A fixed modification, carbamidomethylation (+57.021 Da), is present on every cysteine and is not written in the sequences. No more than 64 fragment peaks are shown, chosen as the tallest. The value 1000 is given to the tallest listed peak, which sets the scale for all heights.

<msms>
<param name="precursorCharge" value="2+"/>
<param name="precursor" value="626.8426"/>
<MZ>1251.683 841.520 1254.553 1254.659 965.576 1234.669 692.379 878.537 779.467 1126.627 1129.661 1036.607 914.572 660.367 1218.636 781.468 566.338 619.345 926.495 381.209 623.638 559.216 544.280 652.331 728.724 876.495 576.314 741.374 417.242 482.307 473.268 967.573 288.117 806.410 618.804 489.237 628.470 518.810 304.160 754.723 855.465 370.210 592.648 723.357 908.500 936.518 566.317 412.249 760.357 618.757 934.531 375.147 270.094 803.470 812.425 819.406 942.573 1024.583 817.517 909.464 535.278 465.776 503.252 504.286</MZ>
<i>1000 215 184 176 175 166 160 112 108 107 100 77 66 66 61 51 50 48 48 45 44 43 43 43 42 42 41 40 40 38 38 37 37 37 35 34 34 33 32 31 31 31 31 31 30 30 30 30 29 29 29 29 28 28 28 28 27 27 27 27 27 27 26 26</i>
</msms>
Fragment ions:
b3	288.12
b4	375.15
y3	381.21
y9++	518.81
y10++	576.31
b7-H2O	741.37
y6	779.47
y7	878.54
y8	965.58
y9	1036.61
Rank 1: TDASVK[hydroxyisobutyryl]AIFSK
Probability correct: 80%
Not ruled out: TDASVKAIFSK[hydroxyisobutyryl], probability 10%
Protein: Sister chromatid cohesion protein PDS5 homolog B (Pds5b, Q4VA53); Precursor neutral mass: 1251.671 Da

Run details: The sample under study is from Mus musculus. The sample: material: kidney. Proteolysis was carried out with trypsin. Acquisition instrument: timsTOF Pro. Fragment m/z values are singly charged equivalents where a charge could be assigned, and as recorded otherwise.